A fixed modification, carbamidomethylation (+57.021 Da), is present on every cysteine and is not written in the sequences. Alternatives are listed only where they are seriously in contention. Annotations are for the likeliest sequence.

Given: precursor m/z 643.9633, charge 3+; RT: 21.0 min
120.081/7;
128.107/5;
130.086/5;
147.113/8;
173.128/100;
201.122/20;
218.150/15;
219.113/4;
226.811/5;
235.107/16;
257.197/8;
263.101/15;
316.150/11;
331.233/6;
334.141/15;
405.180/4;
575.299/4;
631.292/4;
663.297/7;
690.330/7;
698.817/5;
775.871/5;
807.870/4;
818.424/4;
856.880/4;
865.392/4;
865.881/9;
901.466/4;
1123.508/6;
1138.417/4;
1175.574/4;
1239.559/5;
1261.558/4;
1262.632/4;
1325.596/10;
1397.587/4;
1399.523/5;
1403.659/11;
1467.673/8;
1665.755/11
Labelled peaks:
147.11	y(1)
218.15	y(2)
331.23	y(3)
575.30	y(5)
690.33	y(6)
818.42	y(7)
1325.60	y(12)
663.30	y(12)(2+)
698.82	y(13)(2+)
1467.67	y(14)
807.87	y(15)(2+)
865.39	y(16)(2+)
201.12	b(2)
316.15	b(3)
856.88	b(16)(2+)
130.09	y(1)-17
901.47	y(8)-64
1403.66	y(14)-64
775.87	y(15)-64(2+)
1665.76	y(16)-64
173.13	a(2)
219.11	int FA
235.11	int DF-28
263.10	int DF
334.14	int DFA
405.18	int DFAA
120.08	immonium F
Sequences that fit:
1. TVDFAASDSAM(+15.99)KDEDIAK (0.99)
PTMs: oxidation on M11
Chemical formula: C80H128N20O33S
Error: +0.4 ppm
Bonds covered: 11 of 17
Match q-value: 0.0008
Observed mass: 1928.868 Da

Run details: Digestion protease: trypsin. Measurements were performed with Orbitrap Exploris 240 as the instrument.